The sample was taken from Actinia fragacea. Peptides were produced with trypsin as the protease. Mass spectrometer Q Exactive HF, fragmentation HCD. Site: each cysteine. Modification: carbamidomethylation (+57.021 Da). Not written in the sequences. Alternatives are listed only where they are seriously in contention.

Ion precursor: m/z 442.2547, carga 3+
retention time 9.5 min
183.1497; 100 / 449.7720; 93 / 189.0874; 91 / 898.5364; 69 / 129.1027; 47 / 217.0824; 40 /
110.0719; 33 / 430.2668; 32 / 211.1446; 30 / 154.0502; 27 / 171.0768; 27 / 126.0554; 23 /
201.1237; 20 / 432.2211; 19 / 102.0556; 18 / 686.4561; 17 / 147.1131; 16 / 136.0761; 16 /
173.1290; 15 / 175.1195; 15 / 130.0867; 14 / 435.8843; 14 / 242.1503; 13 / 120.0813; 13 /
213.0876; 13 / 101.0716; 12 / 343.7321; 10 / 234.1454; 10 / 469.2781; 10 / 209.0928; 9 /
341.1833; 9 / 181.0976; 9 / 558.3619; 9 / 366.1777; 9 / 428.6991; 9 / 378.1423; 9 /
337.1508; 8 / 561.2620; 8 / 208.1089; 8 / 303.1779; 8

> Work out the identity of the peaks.
147.1131  y1
234.1454  y2
430.2668  y4
558.3619  y5
686.4561  y6
343.7321  y6++
898.5364  y8
449.7720  y8++
217.0824  b2
129.1027  y1-H2O
130.0867  y1-NH3
189.0874  a2
183.1497  internal PI-CO
211.1446  internal PI
213.0876  internal PD
341.1833  internal PDK
469.2781  internal PDKK
102.0556  imm. E

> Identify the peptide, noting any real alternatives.
SEPIPDKKPVSK - 99%

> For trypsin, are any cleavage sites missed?
After K7; 1 in total.

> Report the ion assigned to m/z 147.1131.
What appears at m/z 147.1131 is y1, namely the last residue (K), charge 1+.

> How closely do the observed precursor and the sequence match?
A theoretical m/z of 442.2539 puts the error at +1.9 ppm.

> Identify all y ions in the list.
y1, y2, y4, y5, y6 and y8.